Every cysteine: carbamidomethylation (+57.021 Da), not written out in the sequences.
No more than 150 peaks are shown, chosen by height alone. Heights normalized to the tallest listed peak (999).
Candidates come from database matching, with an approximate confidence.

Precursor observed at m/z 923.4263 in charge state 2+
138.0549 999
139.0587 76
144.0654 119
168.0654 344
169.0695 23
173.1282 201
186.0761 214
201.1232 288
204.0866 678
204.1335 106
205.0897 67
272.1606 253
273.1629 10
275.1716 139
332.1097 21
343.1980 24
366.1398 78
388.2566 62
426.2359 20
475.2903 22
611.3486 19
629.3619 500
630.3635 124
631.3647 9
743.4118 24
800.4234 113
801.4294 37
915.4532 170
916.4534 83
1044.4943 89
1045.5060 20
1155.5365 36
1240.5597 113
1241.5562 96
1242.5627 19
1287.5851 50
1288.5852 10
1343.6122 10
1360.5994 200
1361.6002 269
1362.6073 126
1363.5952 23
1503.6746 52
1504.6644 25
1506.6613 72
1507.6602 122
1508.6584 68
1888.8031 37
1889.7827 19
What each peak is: 204.1335 is y2 +GK, 275.1716 is y3 +A, 388.2566 is y4 +L, 475.2903 is y5 +S, 629.3619 is y7 +PG, 743.4118 is y8 +N, 800.4234 is y9 +G, 915.4532 is y10 +N[Deamidated], 1044.4943 is y11 +E, 1287.5851 is y13 +DQ, 1503.6746 is y15 +SE, 201.1232 is b2 +SL, 272.1606 is b3 +A, 343.1980 is b4 +A, 611.3486 is y7-H2O, 1155.5365 is y12-NH3, 173.1282 is a2, 332.1097 is SED internal, 426.2359 is PGSLA internal, 273.1629 is b3 M+1, 630.3635 is y7 M+1, 631.3647 is y7 M+2, 801.4294 is y9 M+1, 916.4534 is y10 M+1, 1045.5060 is y11 M+1, 1288.5852 is y13 M+1
Hits:
* SLAASEDQEN[Deamidated]GNPGSLAGK (99%)
Modified residues: deamidation on N10; Chemical formula: C74H120N22O33; Matched intensity: 40%; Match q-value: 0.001; Neutral mass: 1844.838 Da; Order taken from the database: S1-L2, S5-E6, D7-Q8, P13-G14, G18-K19

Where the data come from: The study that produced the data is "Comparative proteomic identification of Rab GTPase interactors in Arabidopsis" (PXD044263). This sample is of Arabidopsis thaliana origin. Protease used: trypsin. Recorded on Q Exactive.